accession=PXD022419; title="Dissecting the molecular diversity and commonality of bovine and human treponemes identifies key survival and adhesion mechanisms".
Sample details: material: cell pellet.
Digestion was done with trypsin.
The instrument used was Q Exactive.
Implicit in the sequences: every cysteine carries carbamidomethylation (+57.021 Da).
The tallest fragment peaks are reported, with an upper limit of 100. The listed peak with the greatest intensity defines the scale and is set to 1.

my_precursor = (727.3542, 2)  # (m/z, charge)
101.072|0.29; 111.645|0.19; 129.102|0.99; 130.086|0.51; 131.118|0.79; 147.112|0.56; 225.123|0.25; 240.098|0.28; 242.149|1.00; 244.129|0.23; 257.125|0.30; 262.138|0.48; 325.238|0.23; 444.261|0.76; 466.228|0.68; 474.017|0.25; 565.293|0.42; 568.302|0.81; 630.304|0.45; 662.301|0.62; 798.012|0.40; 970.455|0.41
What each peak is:
y1 +K: 147.112
y2 +D: 262.138
y4 +GF: 466.228
y5 +V: 565.293
b2 +IQ: 242.149
y1-H2O: 129.102
y1-NH3: 130.086
y2-H2O: 244.129
y11-NH3²⁺: 662.301
b2-NH3: 225.123
b8-H2O: 970.455
int(QQ): 257.125
Q immonium: 101.072
Likeliest peptide: IQQEM[+15.9949]DKVGFDK
How sure: good
Next best: none close
Chemical formula: C62H100N16O22S
Mass error: +1.4 ppm
Backbone bonds with an ion: 5 of 11
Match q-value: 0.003
From protein: Putative peptidase (ygeY, A0A0B7GUD4)
Protein positions: 44-55
Precursor neutral mass: 1452.694 Da
Order not shown by the fragments: I1-Q2, Q3-K7, G9-F10